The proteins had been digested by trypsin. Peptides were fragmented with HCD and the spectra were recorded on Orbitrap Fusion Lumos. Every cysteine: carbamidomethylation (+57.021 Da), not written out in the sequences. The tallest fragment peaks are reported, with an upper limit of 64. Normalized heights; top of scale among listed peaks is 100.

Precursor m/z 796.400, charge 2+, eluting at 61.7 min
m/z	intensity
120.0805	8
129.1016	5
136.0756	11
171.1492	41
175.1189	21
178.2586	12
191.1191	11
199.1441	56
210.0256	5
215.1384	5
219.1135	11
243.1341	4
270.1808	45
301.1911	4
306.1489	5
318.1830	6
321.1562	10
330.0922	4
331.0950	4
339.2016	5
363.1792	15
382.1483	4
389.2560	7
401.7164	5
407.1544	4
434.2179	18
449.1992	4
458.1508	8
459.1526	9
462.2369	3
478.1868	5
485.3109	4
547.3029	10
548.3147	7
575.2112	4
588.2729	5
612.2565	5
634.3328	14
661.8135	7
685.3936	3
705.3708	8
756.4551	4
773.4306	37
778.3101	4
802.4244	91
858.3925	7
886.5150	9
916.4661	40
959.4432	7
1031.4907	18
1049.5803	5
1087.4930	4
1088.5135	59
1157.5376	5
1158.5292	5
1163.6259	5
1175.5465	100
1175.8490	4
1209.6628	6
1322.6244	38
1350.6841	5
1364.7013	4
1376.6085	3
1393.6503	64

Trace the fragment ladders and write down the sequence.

The precursor ion (m/z 796.400, charge 2+) has a neutral mass of 1590.785 Da.

Beginning at water plus a proton (19.018), read the y ions from the C-terminus:
y1 175.1189: +156.1011 = R
y3 363.1792: +188.0603 = tentatively G + M, or S + T, order unknown
y4 434.2179: +71.0387 = A
y5 547.3029: +113.0850 = L/I
y6 634.3328: +87.0299 = S
y7 705.3708: +71.0380 = A
y8 802.4244: +97.0536 = P
y9 916.4661: +114.0417 = N
y10 1031.4907: +115.0246 = D
y11 1088.5135: +57.0228 = G
y12 1175.5465: +87.0330 = S
y13 1322.6244: +147.0779 = F
y14 1393.6503: +71.0259 = A
The whole peptide (MH+) lies 198.14 above the last y ion, matching perhaps V + V

b series, reading in from the N-terminus, initial value a proton (1.007):
b2 199.1441: +198.1368 = perhaps V + V
b3 270.1808: +71.0367 = A

Combined: [198.1368]AFSGDNPASLA[188.0603]R. These steps give only the mass of each gap. L is written for L/I.

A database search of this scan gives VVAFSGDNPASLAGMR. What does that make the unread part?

Gap 198.1368 -> VV (198.137)
Gap 188.0603 -> GM (188.062)
Its calculated mass is 1590.782 Da, and the precursor gives 1590.785.

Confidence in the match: 99%
Ion assignments:
m/z 120.0805: imm(F)
m/z 171.1492: a2+
m/z 175.1189: y1+
m/z 191.1191: int(AF-CO)
m/z 199.1441: b2+
m/z 219.1135: int(AF)
m/z 270.1808: b3+
m/z 318.1830: int(VAF)
m/z 363.1792: y3+
m/z 401.7164: y8++
m/z 407.1544: int(FSGD)
m/z 434.2179: y4+
m/z 547.3029: y5+
m/z 588.2729: y12++
m/z 634.3328: y6+
m/z 661.8135: y13++
m/z 705.3708: y7+
m/z 802.4244: y8+
m/z 916.4661: y9+
m/z 1031.4907: y10+
m/z 1088.5135: y11+
m/z 1157.5376: y12-H2O+
m/z 1158.5292: y12-NH3+
m/z 1175.5465: y12+
m/z 1322.6244: y13+
m/z 1393.6503: y14+